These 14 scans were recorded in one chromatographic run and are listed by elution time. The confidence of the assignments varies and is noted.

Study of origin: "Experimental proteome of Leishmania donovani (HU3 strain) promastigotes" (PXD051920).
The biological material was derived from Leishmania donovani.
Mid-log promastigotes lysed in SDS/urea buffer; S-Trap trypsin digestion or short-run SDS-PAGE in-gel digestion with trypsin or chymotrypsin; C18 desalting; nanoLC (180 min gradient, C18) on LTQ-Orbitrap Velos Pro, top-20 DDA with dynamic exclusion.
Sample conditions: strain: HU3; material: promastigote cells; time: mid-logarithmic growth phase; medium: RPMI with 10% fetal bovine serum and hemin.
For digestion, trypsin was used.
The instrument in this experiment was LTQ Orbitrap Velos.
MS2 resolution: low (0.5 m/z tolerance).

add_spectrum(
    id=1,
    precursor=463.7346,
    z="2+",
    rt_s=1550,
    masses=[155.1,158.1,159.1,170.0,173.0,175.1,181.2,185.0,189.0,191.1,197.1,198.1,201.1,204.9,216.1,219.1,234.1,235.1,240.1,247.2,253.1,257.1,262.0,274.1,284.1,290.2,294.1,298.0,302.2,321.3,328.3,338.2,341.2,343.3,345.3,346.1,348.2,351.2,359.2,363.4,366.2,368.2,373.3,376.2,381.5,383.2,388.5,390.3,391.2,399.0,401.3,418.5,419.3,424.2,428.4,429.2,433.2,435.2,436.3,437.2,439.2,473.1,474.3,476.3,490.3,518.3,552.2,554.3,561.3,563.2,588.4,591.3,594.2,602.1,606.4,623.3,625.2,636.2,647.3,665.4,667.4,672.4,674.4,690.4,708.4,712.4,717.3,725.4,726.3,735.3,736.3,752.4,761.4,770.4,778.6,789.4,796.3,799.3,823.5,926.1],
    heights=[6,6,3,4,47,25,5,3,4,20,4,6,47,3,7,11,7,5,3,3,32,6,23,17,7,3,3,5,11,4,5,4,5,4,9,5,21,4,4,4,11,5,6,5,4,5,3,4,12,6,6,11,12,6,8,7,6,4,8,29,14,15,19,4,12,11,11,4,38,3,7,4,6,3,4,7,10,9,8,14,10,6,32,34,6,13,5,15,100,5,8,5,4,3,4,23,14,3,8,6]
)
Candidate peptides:
#1 TVTYAQ[+0.9840]SR [0.95]
Fragment assignments:
y6: 726.3
a2: 173.0
b2: 201.1
a4: 437.2
y1: 175.1
y2: 262.0
a3: 274.1
b6: 665.4
y3: 391.2
b3: 302.2
b5-18: 518.3
y5: 625.2
b6-18: 647.3
b3-18: 284.1
y1-17: 158.1
y6-18: 708.4
b7-17: 735.3
b7: 752.4

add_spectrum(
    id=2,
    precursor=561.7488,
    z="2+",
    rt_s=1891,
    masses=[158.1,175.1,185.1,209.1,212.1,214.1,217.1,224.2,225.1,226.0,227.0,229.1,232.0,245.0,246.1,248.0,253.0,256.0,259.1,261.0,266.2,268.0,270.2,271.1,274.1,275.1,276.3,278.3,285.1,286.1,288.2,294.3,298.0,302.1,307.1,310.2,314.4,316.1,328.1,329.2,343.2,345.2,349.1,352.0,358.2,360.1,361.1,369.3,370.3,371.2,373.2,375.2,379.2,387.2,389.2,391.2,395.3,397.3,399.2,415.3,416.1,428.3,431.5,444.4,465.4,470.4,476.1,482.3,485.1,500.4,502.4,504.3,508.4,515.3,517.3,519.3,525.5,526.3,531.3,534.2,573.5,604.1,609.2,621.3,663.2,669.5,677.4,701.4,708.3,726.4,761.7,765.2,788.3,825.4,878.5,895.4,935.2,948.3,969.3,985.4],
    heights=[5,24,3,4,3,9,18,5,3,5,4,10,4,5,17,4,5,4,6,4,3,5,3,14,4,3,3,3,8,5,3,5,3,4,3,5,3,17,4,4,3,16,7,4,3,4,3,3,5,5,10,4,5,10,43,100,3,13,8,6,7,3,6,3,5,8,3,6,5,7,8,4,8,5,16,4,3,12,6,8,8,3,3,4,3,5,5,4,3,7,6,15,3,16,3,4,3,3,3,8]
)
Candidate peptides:
#1 NNEGSAMTE[+14.0157]R [0.30]
#2 something else [0.70]
Fragment assignments:
y1: 175.1
y7: 765.2
b4-18: 397.3
b2: 229.1
a4: 387.2
b5: 502.4
b5-17: 485.1
y5: 621.3
b3: 358.2
b2-17: 212.1
b8-17: 788.3
y6: 708.3
b9: 948.3

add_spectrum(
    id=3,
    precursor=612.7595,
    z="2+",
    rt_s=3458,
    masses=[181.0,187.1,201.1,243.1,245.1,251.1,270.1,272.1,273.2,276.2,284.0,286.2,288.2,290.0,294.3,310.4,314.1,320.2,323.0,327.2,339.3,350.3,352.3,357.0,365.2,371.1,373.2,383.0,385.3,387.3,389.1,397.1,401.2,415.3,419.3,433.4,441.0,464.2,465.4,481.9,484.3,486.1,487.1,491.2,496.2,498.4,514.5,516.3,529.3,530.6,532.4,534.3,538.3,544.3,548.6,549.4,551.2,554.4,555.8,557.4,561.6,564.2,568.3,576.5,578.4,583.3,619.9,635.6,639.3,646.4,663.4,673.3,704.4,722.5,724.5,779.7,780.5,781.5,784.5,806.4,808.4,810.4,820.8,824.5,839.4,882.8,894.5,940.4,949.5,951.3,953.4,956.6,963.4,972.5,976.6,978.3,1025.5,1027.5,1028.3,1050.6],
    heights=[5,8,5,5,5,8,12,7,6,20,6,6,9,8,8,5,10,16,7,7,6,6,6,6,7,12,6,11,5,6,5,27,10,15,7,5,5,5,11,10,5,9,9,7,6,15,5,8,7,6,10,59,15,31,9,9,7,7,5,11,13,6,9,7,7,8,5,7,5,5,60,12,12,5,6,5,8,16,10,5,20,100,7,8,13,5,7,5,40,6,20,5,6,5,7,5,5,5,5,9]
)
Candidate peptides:
#1 EAAE[+14.0157]FEDEDR [0.85]
#2 something else [0.15]
Fragment assignments:
y6: 810.4
y5: 663.4
y4: 534.3
b5-18: 544.3
y7: 953.4
b4: 415.3
y3-18: 401.2
b9: 1050.6
y9^2: 548.6
y4-18: 516.3
y3: 419.3
a4: 387.3
b2: 201.1
b7: 806.4

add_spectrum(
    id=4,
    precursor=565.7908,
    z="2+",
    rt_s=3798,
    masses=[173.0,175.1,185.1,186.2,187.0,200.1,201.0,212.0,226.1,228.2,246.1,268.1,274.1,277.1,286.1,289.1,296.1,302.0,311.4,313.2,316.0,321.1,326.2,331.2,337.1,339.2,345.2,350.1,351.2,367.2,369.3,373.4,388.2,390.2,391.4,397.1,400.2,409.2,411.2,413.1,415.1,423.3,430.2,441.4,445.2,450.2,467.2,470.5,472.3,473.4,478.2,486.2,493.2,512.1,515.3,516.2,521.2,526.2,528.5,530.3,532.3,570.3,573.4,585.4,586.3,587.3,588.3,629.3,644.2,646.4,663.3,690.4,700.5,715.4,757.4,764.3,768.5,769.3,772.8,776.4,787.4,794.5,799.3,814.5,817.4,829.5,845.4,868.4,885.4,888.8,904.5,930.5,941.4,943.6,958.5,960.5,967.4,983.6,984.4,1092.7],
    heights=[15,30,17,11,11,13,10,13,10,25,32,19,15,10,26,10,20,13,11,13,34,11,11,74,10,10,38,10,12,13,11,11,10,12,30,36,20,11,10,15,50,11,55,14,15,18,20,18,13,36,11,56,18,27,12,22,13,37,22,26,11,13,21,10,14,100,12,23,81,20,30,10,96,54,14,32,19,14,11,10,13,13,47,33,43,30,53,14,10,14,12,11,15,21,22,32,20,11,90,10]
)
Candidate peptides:
#1 GEEVAVDVPSK at M+1 [0.90]
#2 GDEELNQVVK [0.05]
Fragment assignments for the leading candidate:
y6: 644.2
y3: 331.2
b5: 486.2
y4: 430.2
y7: 715.4
b4: 415.1
b8: 799.3
b4-18: 397.1
b3: 316.0
y8: 814.5
y9: 943.6
y9^2: 472.3
b2: 187.0

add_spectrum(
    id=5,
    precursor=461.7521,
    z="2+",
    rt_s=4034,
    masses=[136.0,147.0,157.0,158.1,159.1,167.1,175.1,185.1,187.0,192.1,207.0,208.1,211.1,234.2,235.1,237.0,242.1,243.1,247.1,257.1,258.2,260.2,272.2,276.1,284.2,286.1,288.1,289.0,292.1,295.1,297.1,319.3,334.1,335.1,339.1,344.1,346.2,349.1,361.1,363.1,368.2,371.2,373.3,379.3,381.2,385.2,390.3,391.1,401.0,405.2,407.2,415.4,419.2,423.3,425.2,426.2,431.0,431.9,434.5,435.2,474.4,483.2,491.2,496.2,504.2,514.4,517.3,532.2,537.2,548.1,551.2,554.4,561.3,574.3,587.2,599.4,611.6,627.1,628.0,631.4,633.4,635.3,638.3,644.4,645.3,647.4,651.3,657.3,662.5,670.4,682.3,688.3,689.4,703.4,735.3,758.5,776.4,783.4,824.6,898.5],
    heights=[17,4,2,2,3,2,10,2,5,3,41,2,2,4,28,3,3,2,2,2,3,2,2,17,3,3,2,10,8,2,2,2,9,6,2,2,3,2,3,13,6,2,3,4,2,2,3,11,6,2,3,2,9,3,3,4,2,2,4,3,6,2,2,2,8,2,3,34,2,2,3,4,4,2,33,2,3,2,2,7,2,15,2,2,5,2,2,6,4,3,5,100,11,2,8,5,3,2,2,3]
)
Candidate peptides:
#1 AYGVLE[+14.0157]EK [0.85]
#2 AYGVLEE[+14.0157]K [0.05]
Fragment assignments for the leading candidate:
y6: 688.3
a2: 207.0
y4: 532.2
b2: 235.1
y2: 276.1
immonium Y: 136.0
a4: 363.1
y6+i: 689.4
b4: 391.1
y3: 419.2
b5: 504.2
b3: 292.1
y5: 631.4
y1: 147.0
b7: 776.4
y6-18: 670.4

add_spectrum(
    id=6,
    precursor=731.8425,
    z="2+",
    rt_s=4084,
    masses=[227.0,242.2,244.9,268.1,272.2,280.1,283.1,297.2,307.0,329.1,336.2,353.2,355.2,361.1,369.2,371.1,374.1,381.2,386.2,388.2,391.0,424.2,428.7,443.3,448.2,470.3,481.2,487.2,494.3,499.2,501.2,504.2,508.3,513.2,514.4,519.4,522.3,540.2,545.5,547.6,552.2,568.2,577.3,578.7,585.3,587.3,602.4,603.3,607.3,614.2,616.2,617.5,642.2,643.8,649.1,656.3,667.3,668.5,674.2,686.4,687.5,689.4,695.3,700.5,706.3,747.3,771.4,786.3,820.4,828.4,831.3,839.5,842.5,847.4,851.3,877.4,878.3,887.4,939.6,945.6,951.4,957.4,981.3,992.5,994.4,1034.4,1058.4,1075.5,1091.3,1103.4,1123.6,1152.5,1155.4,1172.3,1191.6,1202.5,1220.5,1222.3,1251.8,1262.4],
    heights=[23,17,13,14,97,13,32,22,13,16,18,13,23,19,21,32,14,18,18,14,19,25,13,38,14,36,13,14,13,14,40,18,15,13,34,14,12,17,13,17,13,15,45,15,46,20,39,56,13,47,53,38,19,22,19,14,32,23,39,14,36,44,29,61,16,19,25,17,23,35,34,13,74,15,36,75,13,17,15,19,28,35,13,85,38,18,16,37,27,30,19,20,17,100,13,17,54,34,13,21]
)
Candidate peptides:
#1 LQEVDGNEELC[+57.0215]R at M+1 [0.99]
Fragment assignments:
y8: 992.5
y7: 877.4
y10: 1220.5
b5: 585.3
y4: 577.3
b4: 470.3
y6: 820.4
b2: 242.2
y10-18: 1202.5
y5: 706.3
b5-17: 568.2
y3: 448.2
y7+i: 878.3
b3-18: 353.2

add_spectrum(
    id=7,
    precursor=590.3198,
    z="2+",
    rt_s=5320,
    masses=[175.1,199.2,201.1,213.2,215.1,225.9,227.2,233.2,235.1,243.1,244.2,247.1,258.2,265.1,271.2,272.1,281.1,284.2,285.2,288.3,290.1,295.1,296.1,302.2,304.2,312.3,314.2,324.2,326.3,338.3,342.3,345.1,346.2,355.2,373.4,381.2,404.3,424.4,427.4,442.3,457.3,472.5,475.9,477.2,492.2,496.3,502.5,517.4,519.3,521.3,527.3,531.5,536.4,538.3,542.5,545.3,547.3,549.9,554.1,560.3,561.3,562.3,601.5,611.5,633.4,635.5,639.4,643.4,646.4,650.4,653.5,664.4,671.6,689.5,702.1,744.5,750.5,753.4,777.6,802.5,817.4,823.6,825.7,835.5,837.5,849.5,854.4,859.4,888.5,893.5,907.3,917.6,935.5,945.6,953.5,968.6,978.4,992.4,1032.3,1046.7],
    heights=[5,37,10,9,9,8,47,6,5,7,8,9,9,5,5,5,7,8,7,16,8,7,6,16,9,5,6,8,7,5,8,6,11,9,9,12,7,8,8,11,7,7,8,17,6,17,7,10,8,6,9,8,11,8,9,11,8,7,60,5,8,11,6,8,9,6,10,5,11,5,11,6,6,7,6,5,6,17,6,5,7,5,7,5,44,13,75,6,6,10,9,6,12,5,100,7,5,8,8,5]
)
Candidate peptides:
#1 LLVTNE[+14.0157]DYAK [0.85]
#2 something else [0.15]
Fragment assignments:
y8: 953.5
y7: 854.4
b2: 227.2
a2: 199.2
y8^2: 477.2
y6: 753.4
y4: 496.3
y3: 381.2
y8-18: 935.5
y5: 639.4
b4: 427.4
b3: 326.3
b8-17: 945.6

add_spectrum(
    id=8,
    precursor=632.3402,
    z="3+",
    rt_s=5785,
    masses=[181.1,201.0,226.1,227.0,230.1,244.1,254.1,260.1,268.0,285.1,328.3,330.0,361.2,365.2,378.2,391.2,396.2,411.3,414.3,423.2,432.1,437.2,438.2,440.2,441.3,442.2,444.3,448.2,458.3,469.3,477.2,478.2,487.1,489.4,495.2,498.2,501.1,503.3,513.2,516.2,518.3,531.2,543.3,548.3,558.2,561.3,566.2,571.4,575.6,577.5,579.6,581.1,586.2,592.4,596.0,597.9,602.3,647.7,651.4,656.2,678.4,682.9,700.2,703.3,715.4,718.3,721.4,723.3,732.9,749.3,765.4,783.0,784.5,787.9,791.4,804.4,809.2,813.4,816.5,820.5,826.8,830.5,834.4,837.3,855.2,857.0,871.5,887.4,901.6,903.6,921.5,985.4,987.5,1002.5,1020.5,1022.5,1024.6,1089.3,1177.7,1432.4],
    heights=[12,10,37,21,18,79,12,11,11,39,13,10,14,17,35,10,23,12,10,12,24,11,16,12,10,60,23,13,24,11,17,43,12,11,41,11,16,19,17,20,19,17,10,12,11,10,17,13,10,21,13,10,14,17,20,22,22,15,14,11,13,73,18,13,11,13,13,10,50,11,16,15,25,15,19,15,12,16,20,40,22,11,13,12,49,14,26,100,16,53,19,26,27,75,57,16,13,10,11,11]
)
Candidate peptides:
#1 AN[+0.9840]GSTVAVGIHPSNVEITK [0.90]
Fragment assignments:
y8: 887.4
b3: 244.1
y13^2: 682.9
y18-18^2: 903.6
y14^2: 732.9
y17^2: 855.2
b3-18: 226.1
b10: 871.5
b5 or y12^3: 432.1
y11^2: 597.9
y16^2: 826.8
b7: 602.3
y2-18: 230.1
b6-18 or y9^2: 513.2
b6: 531.2
y12^2: 647.7
y15^2: 783.0
y3: 361.2
y6 or b15^2: 703.3
y5-18: 571.4
y9: 1024.6

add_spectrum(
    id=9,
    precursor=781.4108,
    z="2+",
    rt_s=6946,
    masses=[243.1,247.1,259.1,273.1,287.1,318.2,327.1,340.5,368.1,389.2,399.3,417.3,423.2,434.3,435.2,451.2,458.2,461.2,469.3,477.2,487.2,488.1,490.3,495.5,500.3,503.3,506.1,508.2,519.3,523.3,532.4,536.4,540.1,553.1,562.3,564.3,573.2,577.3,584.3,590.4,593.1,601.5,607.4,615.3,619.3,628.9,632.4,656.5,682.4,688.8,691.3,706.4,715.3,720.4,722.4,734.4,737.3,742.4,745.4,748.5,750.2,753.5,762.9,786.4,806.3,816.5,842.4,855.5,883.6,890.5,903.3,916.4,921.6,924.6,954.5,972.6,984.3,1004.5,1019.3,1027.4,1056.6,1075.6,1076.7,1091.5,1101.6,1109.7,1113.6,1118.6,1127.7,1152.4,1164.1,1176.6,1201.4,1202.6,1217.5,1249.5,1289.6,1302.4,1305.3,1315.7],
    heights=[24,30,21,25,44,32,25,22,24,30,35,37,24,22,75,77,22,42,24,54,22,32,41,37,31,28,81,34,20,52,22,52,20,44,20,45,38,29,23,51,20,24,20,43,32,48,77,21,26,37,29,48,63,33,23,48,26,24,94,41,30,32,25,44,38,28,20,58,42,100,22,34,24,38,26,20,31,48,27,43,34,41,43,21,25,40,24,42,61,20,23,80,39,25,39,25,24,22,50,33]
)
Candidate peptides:
#1 E[+14.0157]ELTANLGTIAGSGSK [0.45]
#2 EE[+14.0157]LTANLGTIAGSGSK [0.45]
Fragment assignments for the leading candidate:
y10: 890.5
y6: 506.1
y13: 1176.6
y5: 435.2
b11: 1127.7
y11: 1004.5
y12: 1075.6
b10: 1056.6
y8: 720.4
y7: 619.3
y9^2: 389.2
b2: 273.1
b3-18: 368.1
y14: 1289.6
b4-18: 469.3
b4: 487.2
b8: 842.4

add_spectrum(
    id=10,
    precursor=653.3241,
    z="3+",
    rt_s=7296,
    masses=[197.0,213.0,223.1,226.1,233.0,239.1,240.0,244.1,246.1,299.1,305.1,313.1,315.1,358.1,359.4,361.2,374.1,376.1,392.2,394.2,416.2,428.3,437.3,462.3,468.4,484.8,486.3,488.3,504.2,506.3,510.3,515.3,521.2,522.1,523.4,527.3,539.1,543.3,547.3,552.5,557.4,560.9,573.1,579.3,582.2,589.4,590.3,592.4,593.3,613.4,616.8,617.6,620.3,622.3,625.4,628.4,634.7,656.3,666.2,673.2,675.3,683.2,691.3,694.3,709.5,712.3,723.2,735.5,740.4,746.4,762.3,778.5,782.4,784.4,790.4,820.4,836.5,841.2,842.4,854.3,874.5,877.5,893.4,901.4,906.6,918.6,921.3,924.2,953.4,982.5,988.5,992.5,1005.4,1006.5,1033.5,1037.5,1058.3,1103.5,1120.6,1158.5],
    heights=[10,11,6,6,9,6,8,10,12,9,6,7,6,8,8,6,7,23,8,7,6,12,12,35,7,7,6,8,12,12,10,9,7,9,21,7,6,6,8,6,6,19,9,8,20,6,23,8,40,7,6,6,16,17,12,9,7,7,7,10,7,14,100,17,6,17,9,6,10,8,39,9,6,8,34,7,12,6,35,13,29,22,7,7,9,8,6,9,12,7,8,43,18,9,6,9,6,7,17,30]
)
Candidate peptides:
#1 AHGGEGTIMVSQVTQWEK [0.90]
Fragment assignments:
y5: 691.3
y3: 462.3
b16^2: 842.4
y6: 790.4
y4: 590.3
a7: 582.2
y8: 1005.4
b9: 854.3
b10: 953.4
b13-18^2: 625.4
b17^2: 906.6
y8+i: 1006.5
b8: 723.2
y7-17: 901.4
b4-18: 305.1

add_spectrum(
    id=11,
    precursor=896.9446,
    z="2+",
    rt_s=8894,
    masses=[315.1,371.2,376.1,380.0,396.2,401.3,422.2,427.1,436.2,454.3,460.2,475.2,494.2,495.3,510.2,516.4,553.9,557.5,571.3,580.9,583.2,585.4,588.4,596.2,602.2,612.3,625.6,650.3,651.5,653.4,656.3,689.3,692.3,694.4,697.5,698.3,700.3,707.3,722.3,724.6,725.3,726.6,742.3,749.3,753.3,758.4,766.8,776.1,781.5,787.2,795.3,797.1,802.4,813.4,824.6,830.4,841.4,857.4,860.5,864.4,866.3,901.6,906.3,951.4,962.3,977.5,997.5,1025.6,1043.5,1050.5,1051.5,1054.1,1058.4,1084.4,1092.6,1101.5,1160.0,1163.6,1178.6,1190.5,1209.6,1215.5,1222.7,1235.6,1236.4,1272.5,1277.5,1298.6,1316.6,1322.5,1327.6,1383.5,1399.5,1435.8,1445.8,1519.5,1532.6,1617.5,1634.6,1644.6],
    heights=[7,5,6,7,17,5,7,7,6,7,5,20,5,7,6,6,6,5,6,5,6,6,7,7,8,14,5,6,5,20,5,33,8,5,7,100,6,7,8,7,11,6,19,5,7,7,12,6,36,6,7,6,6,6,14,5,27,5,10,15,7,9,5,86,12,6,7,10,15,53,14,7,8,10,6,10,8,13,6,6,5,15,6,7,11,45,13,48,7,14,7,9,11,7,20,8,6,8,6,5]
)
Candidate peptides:
#1 FIPISGWQGDNM[+15.9949]IE[+14.0157]R [0.30]
#2 FIPISGQWGDNM[+15.9949]IE[+14.0157]R [0.05]
#3 something else [0.65]
Fragment assignments for the leading candidate:
b11: 1215.5
y7: 864.4
y11: 1322.5
y13^2: 766.8
b10: 1101.5
b10-17: 1084.4
a8: 901.6
y5: 692.3
y12: 1435.8
y10: 1235.6
y9: 1178.6
y13: 1532.6

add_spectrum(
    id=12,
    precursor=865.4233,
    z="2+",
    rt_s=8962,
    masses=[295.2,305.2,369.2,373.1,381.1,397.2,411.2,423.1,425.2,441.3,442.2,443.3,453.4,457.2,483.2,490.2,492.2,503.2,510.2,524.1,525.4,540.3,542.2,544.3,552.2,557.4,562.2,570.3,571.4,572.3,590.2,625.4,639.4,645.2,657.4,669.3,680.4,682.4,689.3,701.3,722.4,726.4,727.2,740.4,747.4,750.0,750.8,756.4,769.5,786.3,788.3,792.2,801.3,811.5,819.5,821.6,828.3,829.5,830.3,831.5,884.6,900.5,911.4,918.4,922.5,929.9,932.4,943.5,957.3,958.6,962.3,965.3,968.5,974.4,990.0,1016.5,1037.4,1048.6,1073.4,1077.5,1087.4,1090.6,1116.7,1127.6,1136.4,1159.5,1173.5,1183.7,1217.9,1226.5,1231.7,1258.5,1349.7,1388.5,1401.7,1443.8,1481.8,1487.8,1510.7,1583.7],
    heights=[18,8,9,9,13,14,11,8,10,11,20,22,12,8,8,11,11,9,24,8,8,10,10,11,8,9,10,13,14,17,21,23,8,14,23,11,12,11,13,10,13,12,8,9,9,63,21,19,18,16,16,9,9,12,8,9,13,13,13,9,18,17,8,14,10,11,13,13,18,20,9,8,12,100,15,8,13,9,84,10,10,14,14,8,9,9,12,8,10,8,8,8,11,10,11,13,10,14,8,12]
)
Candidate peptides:
#1 VE[+14.0157]VDSLVEGYDFSEK [0.85]
#2 something else [0.15]
Fragment assignments:
y8: 974.4
y9: 1073.4
y4: 510.2
y5: 625.4
b6: 657.4
b7: 756.4
y6: 788.3
y13: 1487.8
b14: 1583.7
b12-18: 1349.7
b5: 544.3
y12: 1388.5
b6-18: 639.4
b4: 457.2
y7^2: 423.1

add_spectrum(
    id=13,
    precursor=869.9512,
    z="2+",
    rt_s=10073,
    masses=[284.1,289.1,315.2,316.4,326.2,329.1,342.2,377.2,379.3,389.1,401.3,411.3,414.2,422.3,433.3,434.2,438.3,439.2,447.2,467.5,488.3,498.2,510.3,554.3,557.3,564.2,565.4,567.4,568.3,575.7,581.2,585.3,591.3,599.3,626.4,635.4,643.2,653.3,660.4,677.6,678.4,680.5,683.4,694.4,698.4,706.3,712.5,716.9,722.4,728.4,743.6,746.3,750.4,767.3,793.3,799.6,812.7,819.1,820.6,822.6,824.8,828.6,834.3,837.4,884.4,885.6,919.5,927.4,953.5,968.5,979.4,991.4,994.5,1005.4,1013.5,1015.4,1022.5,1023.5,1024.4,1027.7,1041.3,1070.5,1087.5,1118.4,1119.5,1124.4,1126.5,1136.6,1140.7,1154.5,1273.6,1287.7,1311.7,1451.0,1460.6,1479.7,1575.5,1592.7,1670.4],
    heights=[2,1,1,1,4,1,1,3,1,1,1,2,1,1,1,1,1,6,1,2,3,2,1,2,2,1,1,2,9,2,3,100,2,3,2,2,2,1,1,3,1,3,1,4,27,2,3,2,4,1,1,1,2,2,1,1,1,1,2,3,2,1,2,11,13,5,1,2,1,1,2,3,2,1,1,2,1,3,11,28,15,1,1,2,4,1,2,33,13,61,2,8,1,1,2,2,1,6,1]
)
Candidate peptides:
#1 NSSYFIE[+14.0157]WIPNNIK [0.90]
Fragment assignments:
y5: 585.3
b9: 1154.5
b9-18: 1136.6
y8: 1027.7
y6: 698.4
b8: 1041.3
y7: 884.4
y9: 1140.7
b8-17: 1024.4
b7-18: 837.4
y5-17: 568.3
y10: 1287.7
b13: 1592.7
y7+i: 885.6
b6-18: 694.4
b8-18: 1023.5
b6: 712.5
b5: 599.3
y4: 488.3
b5-18: 581.2
y10-18^2: 635.4
b12: 1479.7

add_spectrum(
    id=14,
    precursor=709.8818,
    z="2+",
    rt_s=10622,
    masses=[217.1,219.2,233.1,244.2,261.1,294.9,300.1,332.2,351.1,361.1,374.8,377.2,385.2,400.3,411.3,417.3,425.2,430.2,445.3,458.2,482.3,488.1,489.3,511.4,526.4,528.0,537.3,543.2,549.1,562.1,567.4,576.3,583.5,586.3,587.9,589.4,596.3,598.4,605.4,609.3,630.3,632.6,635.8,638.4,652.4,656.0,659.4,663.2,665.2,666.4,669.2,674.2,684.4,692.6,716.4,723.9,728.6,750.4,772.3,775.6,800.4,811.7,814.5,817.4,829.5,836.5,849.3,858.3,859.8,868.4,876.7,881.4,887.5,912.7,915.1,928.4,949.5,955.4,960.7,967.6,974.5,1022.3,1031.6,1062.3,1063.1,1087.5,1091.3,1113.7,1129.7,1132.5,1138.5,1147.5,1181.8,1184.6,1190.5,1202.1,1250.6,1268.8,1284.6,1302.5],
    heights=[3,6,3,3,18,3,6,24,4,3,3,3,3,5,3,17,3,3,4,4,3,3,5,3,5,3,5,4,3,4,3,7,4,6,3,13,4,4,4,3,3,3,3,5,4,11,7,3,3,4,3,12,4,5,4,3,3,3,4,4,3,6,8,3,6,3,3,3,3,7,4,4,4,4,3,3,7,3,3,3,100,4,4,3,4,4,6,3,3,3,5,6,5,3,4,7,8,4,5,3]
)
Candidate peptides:
#1 LFAIPE[+14.0157]EFWPR [0.60]
#2 LFAIPEE[+14.0157]FWPR [0.25]
Fragment assignments for the leading candidate:
y7: 974.5
b3: 332.2
b2: 261.1
a4: 417.3
b7: 814.5
b9: 1147.5
b4: 445.3
y5-18: 716.4
y4: 605.4
y3: 458.2
y8: 1087.5
a2: 233.1